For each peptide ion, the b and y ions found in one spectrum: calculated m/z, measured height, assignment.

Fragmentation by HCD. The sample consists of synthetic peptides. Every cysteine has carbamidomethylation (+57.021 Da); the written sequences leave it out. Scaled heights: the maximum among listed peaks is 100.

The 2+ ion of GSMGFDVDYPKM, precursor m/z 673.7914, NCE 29
150.058 (1) y1
276.101 (20) b3
278.153 (21) y2
333.123 (10) b4
375.206 (100) y3
480.191 (8) b5
538.269 (33) y4
595.218 (5) b6
653.296 (25) y5
694.286 (5) b7
752.365 (16) y6
809.313 (7) b8
867.392 (43) y7
972.377 (8) b9
1014.460 (19) y8
1071.482 (78) y9

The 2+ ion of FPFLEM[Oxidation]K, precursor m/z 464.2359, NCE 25
147.113 (1) y1
245.128 (12) b2
294.148 (6) y2
342.175 (3) y5 2+
390.702 (100) y6 2+
392.197 (2) b3
423.191 (3) y3
536.275 (8) y4
634.324 (1) b5
683.343 (21) y5
780.396 (12) y6

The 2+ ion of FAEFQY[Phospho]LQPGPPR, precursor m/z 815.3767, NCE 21
175.119 (1) y1
219.113 (5) b2
348.155 (10) b3
369.224 (9) y3
426.246 (5) y4
495.224 (5) b4
523.299 (100) y5
568.268 (3) y9 2+
623.282 (7) b5
641.803 (18) y10 2+
651.357 (21) y6
706.324 (10) y11 2+
741.842 (3) y12 2+
764.441 (12) y7
866.312 (9) b6
979.396 (13) b7
1007.471 (13) y8
1107.455 (46) b8
1135.530 (8) y9
1204.507 (2) b9
1261.529 (4) b10
1282.598 (7) y10

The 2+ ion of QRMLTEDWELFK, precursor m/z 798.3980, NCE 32
147.113 (56) y1
285.167 (12) b2
294.181 (89) y2
407.265 (33) y3
437.708 (5) b7 2+
529.292 (9) b4
530.748 (11) b8 2+
536.308 (6) y4
595.269 (30) b9 2+
630.339 (5) b5
651.811 (4) b10 2+
722.387 (30) y5
759.382 (16) b6
874.409 (92) b7
1060.488 (34) b8
1067.504 (4) y8
1180.589 (6) y9
1189.531 (100) b9
1302.615 (50) b10
1311.629 (4) y10
1449.683 (23) b11

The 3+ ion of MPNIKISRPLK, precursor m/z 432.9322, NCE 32
147.113 (11) y1
229.101 (2) b2
260.197 (1) y2
343.143 (5) b3
357.250 (9) y3
421.285 (15) y7 2+
456.228 (1) b4
477.827 (11) y8 2+
513.351 (4) y4
534.848 (33) y9 2+
583.374 (100) y10 2+
600.383 (41) y5
713.467 (65) y6
841.562 (47) y7
954.646 (15) y8
1068.689 (5) y9

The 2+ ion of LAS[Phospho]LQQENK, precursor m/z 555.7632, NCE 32
147.113 (31) y1
185.128 (77) b2
261.156 (67) y2
323.661 (13) y5 2+
352.127 (29) b3
380.203 (2) y6 2+
390.198 (37) y3
465.211 (3) b4
518.257 (86) y4
593.269 (6) b5
646.315 (100) y5
721.328 (2) b6
759.400 (49) y6
926.398 (54) y7
997.435 (15) y8